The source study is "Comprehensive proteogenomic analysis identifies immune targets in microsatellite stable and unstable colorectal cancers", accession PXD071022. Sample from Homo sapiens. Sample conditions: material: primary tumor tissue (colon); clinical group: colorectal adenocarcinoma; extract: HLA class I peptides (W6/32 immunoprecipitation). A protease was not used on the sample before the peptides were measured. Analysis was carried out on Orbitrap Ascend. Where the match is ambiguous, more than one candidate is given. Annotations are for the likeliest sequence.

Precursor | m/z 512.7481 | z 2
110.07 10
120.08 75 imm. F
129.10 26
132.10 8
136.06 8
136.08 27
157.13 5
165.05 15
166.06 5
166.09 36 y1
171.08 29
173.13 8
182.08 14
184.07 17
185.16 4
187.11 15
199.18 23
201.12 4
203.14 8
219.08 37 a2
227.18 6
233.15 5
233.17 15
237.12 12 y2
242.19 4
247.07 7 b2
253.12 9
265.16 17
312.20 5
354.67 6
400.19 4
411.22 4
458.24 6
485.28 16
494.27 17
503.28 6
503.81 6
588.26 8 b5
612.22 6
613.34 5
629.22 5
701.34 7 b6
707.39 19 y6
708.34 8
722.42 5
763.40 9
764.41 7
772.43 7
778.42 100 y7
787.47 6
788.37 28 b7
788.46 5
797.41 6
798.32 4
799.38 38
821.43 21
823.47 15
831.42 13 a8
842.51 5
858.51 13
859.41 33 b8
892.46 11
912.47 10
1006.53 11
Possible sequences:
1. DMANRISAF (confidence 0.99)
PTMs: none; Molecular formula: C43H69N13O14S; Theoretical neutral mass: 1023.4808 Da; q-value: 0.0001; Source protein: Rho-related GTP-binding protein RhoC (RHOC, P08134); Location: 146-154; Taxon: Homo sapiens; Order not fixed by the main ion series: D1-M2, N4-R5